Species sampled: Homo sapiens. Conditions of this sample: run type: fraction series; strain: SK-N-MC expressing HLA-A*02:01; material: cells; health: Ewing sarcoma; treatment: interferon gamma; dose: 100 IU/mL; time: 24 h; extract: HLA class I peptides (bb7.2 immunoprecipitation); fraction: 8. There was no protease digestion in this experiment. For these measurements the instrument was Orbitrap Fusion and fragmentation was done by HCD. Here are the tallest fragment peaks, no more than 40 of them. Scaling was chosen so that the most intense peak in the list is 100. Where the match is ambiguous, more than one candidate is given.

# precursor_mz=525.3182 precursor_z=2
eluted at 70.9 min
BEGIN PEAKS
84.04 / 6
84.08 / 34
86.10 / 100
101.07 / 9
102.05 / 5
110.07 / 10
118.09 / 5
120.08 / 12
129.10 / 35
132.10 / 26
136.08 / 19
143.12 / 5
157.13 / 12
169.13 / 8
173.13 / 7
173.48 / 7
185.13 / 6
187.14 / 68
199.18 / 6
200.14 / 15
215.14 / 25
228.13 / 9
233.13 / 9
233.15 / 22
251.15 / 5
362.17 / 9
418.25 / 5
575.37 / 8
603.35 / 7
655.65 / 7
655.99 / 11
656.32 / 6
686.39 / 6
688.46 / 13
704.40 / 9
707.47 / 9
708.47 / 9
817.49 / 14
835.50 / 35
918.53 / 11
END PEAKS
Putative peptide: TLM[+15.9949]IKTITL
Confidence: 99%
Alternatives: -
Mods: oxidation on M3
Molecular formula: C47H88N10O14S
Theoretical neutral mass: 1048.6202 Da
Matched intensity: 63%
Bonds covered: 7 of 8
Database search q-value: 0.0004
Protein match: H(+)/Cl(-) exchange transporter 3 (CLCN3, P51790)
Position in protein: 261-269
Species: Homo sapiens
Observed mass: 1048.622 Da
Residues whose order the peaks leave open: T1-L2
Annotation:
* 84.08 = immonium K-NH3
* 86.10 = immonium L/I
* 132.10 = y1
* 187.14 = a2
* 215.14 = b2
* 233.15 = y2
* 362.17 = b3
* 418.25 = y7^2
* 575.37 = y5
* 603.35 = b5
* 686.39 = b6-H2O
* 688.46 = y6
* 704.40 = b6
* 817.49 = b7
* 835.50 = y7
* 918.53 = b8